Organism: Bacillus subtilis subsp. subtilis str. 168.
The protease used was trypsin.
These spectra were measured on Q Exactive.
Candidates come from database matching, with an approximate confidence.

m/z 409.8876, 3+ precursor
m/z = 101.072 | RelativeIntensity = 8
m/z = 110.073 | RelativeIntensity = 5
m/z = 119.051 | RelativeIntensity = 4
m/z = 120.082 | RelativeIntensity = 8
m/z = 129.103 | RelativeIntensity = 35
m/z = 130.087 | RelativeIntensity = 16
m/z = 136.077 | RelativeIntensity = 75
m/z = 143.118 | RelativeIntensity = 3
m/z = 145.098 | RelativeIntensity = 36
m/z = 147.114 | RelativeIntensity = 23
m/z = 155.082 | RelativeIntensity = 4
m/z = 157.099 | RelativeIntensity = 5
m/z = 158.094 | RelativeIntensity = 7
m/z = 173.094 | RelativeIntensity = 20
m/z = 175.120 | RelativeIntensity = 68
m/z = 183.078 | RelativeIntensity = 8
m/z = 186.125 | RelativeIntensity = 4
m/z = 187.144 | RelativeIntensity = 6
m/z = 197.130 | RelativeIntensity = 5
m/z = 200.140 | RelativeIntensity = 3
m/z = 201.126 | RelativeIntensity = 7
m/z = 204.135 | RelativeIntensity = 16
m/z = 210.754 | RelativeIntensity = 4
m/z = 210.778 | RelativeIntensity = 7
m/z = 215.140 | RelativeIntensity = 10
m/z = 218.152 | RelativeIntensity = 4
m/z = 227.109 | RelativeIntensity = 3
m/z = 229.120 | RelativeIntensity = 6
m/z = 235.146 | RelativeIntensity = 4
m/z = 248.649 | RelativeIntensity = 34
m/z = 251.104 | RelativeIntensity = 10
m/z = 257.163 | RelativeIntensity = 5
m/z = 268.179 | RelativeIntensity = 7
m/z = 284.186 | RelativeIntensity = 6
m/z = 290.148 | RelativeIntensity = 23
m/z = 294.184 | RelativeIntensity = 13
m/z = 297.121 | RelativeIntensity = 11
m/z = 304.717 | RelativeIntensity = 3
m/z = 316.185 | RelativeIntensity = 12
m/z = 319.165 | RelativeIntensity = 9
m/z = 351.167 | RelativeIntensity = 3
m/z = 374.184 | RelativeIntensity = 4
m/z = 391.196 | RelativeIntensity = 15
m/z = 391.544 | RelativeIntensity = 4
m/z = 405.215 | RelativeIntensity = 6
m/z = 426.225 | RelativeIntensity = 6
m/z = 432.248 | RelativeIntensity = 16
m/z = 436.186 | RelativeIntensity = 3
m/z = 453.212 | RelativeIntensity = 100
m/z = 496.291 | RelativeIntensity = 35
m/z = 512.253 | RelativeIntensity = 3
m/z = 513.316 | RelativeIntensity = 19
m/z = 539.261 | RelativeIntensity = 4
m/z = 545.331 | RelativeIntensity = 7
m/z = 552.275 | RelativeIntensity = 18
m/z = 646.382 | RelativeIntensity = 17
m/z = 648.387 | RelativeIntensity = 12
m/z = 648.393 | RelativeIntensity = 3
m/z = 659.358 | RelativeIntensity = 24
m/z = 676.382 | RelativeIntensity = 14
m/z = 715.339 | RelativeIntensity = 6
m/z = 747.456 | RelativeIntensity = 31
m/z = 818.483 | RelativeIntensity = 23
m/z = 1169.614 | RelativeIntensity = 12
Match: KRLDYVYDR, probability 99%
PTMs: none; Molecular formula: C55H86N16O16; Mass error: +0.2 ppm; Backbone bonds with an ion: 5 of 8; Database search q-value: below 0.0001; Protein's organism: Bacillus subtilis; Precursor neutral mass: 1226.641 Da; Stretches of unproven order: K1-D4
Annotation:
m/z = 101.072 | RelativeIntensity = 8 | annotation = n/a
m/z = 110.073 | RelativeIntensity = 5 | annotation = n/a
m/z = 119.051 | RelativeIntensity = 4 | annotation = n/a
m/z = 120.082 | RelativeIntensity = 8 | annotation = n/a
m/z = 129.103 | RelativeIntensity = 35 | annotation = n/a
m/z = 130.087 | RelativeIntensity = 16 | annotation = n/a
m/z = 136.077 | RelativeIntensity = 75 | annotation = Imm-Y
m/z = 143.118 | RelativeIntensity = 3 | annotation = n/a
m/z = 145.098 | RelativeIntensity = 36 | annotation = n/a
m/z = 147.114 | RelativeIntensity = 23 | annotation = n/a
m/z = 155.082 | RelativeIntensity = 4 | annotation = n/a
m/z = 157.099 | RelativeIntensity = 5 | annotation = n/a
m/z = 158.094 | RelativeIntensity = 7 | annotation = y(1)-NH3
m/z = 173.094 | RelativeIntensity = 20 | annotation = n/a
m/z = 175.120 | RelativeIntensity = 68 | annotation = y(1)
m/z = 183.078 | RelativeIntensity = 8 | annotation = n/a
m/z = 186.125 | RelativeIntensity = 4 | annotation = n/a
m/z = 187.144 | RelativeIntensity = 6 | annotation = n/a
m/z = 197.130 | RelativeIntensity = 5 | annotation = n/a
m/z = 200.140 | RelativeIntensity = 3 | annotation = n/a
m/z = 201.126 | RelativeIntensity = 7 | annotation = internal-LD-CO
m/z = 204.135 | RelativeIntensity = 16 | annotation = n/a
m/z = 210.754 | RelativeIntensity = 4 | annotation = n/a
m/z = 210.778 | RelativeIntensity = 7 | annotation = n/a
m/z = 215.140 | RelativeIntensity = 10 | annotation = n/a
m/z = 218.152 | RelativeIntensity = 4 | annotation = n/a
m/z = 227.109 | RelativeIntensity = 3 | annotation = y(3) 2+
m/z = 229.120 | RelativeIntensity = 6 | annotation = internal-LD
m/z = 235.146 | RelativeIntensity = 4 | annotation = n/a
m/z = 248.649 | RelativeIntensity = 34 | annotation = b(4)-NH3 2+
m/z = 251.104 | RelativeIntensity = 10 | annotation = n/a
m/z = 257.163 | RelativeIntensity = 5 | annotation = b(4) 2+
m/z = 268.179 | RelativeIntensity = 7 | annotation = b(2)-NH3
m/z = 284.186 | RelativeIntensity = 6 | annotation = n/a
m/z = 290.148 | RelativeIntensity = 23 | annotation = y(2)
m/z = 294.184 | RelativeIntensity = 13 | annotation = n/a
m/z = 297.121 | RelativeIntensity = 11 | annotation = n/a
m/z = 304.717 | RelativeIntensity = 3 | annotation = n/a
m/z = 316.185 | RelativeIntensity = 12 | annotation = n/a
m/z = 319.165 | RelativeIntensity = 9 | annotation = n/a
m/z = 351.167 | RelativeIntensity = 3 | annotation = n/a
m/z = 374.184 | RelativeIntensity = 4 | annotation = n/a
m/z = 391.196 | RelativeIntensity = 15 | annotation = n/a
m/z = 391.544 | RelativeIntensity = 4 | annotation = n/a
m/z = 405.215 | RelativeIntensity = 6 | annotation = n/a
m/z = 426.225 | RelativeIntensity = 6 | annotation = n/a
m/z = 432.248 | RelativeIntensity = 16 | annotation = n/a
m/z = 436.186 | RelativeIntensity = 3 | annotation = y(3)-NH3
m/z = 453.212 | RelativeIntensity = 100 | annotation = y(3)
m/z = 496.291 | RelativeIntensity = 35 | annotation = b(4)-NH3
m/z = 512.253 | RelativeIntensity = 3 | annotation = n/a
m/z = 513.316 | RelativeIntensity = 19 | annotation = b(4)
m/z = 539.261 | RelativeIntensity = 4 | annotation = n/a
m/z = 545.331 | RelativeIntensity = 7 | annotation = n/a
m/z = 552.275 | RelativeIntensity = 18 | annotation = y(4)
m/z = 646.382 | RelativeIntensity = 17 | annotation = n/a
m/z = 648.387 | RelativeIntensity = 12 | annotation = a(5)
m/z = 648.393 | RelativeIntensity = 3 | annotation = n/a
m/z = 659.358 | RelativeIntensity = 24 | annotation = b(5)-NH3
m/z = 676.382 | RelativeIntensity = 14 | annotation = b(5)
m/z = 715.339 | RelativeIntensity = 6 | annotation = y(5)
m/z = 747.456 | RelativeIntensity = 31 | annotation = n/a
m/z = 818.483 | RelativeIntensity = 23 | annotation = n/a
m/z = 1169.614 | RelativeIntensity = 12 | annotation = n/a